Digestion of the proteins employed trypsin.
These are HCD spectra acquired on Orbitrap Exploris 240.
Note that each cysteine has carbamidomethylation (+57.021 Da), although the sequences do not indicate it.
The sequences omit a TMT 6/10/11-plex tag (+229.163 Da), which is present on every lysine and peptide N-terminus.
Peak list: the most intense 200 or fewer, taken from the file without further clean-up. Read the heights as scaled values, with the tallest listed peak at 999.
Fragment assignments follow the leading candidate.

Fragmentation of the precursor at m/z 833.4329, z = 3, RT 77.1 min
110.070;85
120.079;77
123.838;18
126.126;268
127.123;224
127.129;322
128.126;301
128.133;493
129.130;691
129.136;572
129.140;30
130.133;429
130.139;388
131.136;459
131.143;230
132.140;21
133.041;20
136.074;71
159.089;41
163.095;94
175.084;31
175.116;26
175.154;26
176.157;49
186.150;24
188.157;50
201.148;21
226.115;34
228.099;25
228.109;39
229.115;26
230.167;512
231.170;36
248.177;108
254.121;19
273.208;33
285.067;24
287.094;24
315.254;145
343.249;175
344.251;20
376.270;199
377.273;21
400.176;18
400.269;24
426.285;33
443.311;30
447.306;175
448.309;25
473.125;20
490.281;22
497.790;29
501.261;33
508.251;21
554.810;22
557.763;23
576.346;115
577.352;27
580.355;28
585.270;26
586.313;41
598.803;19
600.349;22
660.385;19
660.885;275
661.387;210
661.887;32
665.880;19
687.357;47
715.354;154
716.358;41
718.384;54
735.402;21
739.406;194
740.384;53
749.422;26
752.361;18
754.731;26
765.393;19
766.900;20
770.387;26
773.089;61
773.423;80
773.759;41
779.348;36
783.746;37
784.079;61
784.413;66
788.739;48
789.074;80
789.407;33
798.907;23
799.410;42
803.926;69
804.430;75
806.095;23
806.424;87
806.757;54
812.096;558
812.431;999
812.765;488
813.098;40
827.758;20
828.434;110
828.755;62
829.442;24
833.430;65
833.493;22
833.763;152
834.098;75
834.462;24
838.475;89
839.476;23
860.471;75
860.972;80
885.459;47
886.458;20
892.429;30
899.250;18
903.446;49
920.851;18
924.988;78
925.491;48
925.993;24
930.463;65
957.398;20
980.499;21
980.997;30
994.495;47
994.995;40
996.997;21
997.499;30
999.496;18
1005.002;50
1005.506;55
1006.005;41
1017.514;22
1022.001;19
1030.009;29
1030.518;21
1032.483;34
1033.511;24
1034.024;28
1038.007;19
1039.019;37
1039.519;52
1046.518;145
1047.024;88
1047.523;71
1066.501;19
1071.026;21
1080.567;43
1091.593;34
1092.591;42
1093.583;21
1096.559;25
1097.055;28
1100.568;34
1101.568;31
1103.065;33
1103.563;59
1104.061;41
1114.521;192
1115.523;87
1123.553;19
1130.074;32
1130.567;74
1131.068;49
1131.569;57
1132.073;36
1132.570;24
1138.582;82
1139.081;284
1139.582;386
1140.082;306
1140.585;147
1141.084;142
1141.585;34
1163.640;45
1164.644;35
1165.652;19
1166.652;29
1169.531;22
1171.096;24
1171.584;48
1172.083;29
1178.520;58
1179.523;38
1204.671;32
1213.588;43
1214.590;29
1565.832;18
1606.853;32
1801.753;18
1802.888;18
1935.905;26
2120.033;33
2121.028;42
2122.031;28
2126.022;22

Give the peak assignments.
y1+ +K at 376.270, y2+ +A at 447.306, y3+ +E at 576.346, y4+ +Y at 739.406, y5+ +V at 838.475, y6++ +R at 497.790, y7++ +N at 554.810, y9++ +VI at 660.885, y12+ +GND at 1606.853, y12++ at 803.926, y13++ +L at 860.471, y14++ +E at 924.988, y15++ +C at 1005.002, b1+ +L at 343.249, b2+ +M(ox) at 490.281, b4+ +CE at 779.348, b5+ +L at 892.429, b8+ +GND at 1178.520, y7-NH3+ at 1091.593, y8-NH3+ at 1204.671, y11-NH3++ at 766.900, b2-CH4SO+ at 426.285, b3-CH4SO+ at 586.313, b4-CH4SO+ at 715.354, b5-CH4SO+ at 828.434, b6-CH4SO+ at 885.459, b7-CH4SO+ at 999.496, b8-CH4SO+ at 1114.521, b9-CH4SO+ at 1213.588, a1+ at 315.254, precursor-CH4SO+++ at 812.096, precursor-NH3+++ at 827.758, precursor+++ at 833.430, internal GND at 287.094, internal LGND at 400.176, Imm-C(cam) at 133.041, Imm-Y at 136.074, tag ion at 230.167, reporter ion at 126.126, reporter ion at 127.123, reporter ion at 127.129, reporter ion at 128.126, reporter ion at 128.133, reporter ion at 129.130, reporter ion at 129.136, reporter ion at 129.140, reporter ion at 130.133, reporter ion at 130.139, reporter ion at 131.136, reporter ion at 131.143, reporter ion iso1 at 132.140, tag ion iso1 at 231.170, b1+ iso1 at 344.251, y1+ iso1 at 377.273, y2+ iso1 at 448.309, y3+ iso1 at 577.352, y9++ iso1 at 661.387, y9++ iso2 at 661.887, b4-CH4SO+ iso1 at 716.358, y12++ iso1 at 804.430, precursor-CH4SO+++ iso1 at 812.431, precursor-CH4SO+++ iso2 at 812.765, precursor-CH4SO+++ iso3 at 813.098, b5-CH4SO+ iso1 at 829.442, precursor+++ iso1 at 833.763, precursor+++ iso2 at 834.098, y5+ iso1 at 839.476, y13++ iso1 at 860.972, b6-CH4SO+ iso1 at 886.458, y14++ iso1 at 925.491, y14++ iso2 at 925.993, y15++ iso1 at 1005.506, y15++ iso2 at 1006.005, y7-NH3+ iso1 at 1092.591, b8-CH4SO+ iso1 at 1115.523, b8+ iso1 at 1179.523, b9-CH4SO+ iso1 at 1214.590

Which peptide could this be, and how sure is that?
#1 LM(ox)CELGNDVINRVYEAK 99%

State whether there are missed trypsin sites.
Uncut after R12; total 1.